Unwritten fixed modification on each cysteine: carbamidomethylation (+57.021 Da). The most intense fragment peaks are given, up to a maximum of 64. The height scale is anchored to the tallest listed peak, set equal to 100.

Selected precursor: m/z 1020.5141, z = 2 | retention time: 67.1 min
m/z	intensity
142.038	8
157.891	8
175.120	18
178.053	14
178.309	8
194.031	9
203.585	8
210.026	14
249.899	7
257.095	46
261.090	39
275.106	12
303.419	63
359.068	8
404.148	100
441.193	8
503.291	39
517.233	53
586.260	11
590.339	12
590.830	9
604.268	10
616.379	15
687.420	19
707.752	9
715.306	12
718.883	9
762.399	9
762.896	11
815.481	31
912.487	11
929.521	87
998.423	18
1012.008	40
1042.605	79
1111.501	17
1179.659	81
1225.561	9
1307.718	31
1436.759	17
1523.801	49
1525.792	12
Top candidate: (ac)-TMELSEQHLNQALSQLR
Conf.: high, 99%
Modifications: acetylation on the N-terminus; Theoretical neutral mass: 2039.0106 Da; Matched intensity: 83%; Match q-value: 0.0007; Residues whose order the peaks leave open: T1-M2, S14-L16
Interpreted peaks:
- 175.120: y1
- 503.291: y4
- 616.379: y5
- 687.420: y6
- 815.481: y7
- 929.521: y8
- 1042.605: y9
- 1179.659: y10
- 590.339: y10²⁺
- 1307.718: y11
- 1436.759: y12
- 718.883: y12²⁺
- 1523.801: y13
- 762.399: y13²⁺
- 275.106: b2
- 404.148: b3
- 517.233: b4
- 604.268: b5
- 998.423: b8
- 1111.501: b9
- 1225.561: b10
- 912.487: y8-NH3
- 257.095: b2-H2O
- 586.260: b5-H2O
- 715.306: b6-H2O
- 1012.008: p-NH3²⁺
- 261.090: int ME
- 762.896: y13²⁺+i

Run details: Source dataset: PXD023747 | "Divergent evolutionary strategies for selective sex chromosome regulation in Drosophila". Material from Drosophila virilis was analysed. Experimental condition: treatment: FLAG pull-down of MSL2vir-FLAG; extract: anti-FLAG affinity purification, on-bead tryptic digest. The protease used was trypsin. Spectra were acquired by HCD fragmentation; the instrument was Q Exactive HF.